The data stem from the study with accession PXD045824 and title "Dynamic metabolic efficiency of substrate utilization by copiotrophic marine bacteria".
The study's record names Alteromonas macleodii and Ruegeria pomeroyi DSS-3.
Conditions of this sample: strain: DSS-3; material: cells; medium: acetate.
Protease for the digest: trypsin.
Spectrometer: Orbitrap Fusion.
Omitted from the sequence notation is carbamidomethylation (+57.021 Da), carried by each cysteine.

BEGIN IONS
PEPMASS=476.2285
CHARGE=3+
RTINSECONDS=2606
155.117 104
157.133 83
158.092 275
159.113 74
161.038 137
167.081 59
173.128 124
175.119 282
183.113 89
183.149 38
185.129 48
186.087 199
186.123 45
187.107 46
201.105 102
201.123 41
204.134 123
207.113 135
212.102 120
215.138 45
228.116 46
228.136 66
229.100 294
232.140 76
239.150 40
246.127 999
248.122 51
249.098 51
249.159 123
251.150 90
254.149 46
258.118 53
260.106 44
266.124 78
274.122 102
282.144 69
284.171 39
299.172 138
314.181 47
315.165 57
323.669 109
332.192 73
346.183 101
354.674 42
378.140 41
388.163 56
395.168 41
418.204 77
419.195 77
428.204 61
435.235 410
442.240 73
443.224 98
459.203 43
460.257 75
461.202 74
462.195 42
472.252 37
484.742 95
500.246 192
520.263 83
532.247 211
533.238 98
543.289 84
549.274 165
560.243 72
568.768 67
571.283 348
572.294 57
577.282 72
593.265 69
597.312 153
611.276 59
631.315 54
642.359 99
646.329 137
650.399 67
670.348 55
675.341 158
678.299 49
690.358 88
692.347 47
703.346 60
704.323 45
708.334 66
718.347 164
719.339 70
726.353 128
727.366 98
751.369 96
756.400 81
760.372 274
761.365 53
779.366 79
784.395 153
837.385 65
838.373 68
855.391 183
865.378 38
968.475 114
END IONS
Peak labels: 186.123 = y2-H2O | 187.107 = y2-NH3 | 204.134 = y2 | 246.127 = a2 | 274.122 = b2 | 299.172 = LNA internal | 314.181 = y3-H2O | 315.165 = y3-NH3 | 332.192 = y3 | 354.674 = y6-H2O++ | 388.163 = b3 | 395.168 = EHQ internal | 419.195 = y7-H2O++ | 428.204 = y7++ | 442.240 = y4-H2O | 443.224 = y4-NH3 | 459.203 = b4 | 460.257 = y4 | 484.742 = y8++ | 520.263 = y9++ | 568.768 = y10-NH3++ | 572.294 = b5 | 577.282 = y10++ | 597.312 = y5 | 708.334 = y6-H2O | 726.353 = y6 | 837.385 = y7-H2O | 838.373 = y7-NH3 | 855.391 = y7 | 968.475 = y8
Possible peptides:
1. CLNALEEHQQGK (0.99)
Formula: C58H95N19O21S
Precursor mass error: -2.4 ppm
Share of listed intensity explained: 31%
Cleavages seen: 9 of 11
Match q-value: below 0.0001
Species: Ruegeria pomeroyi
Order not fixed by the main ion series: C1-L2, G11-K12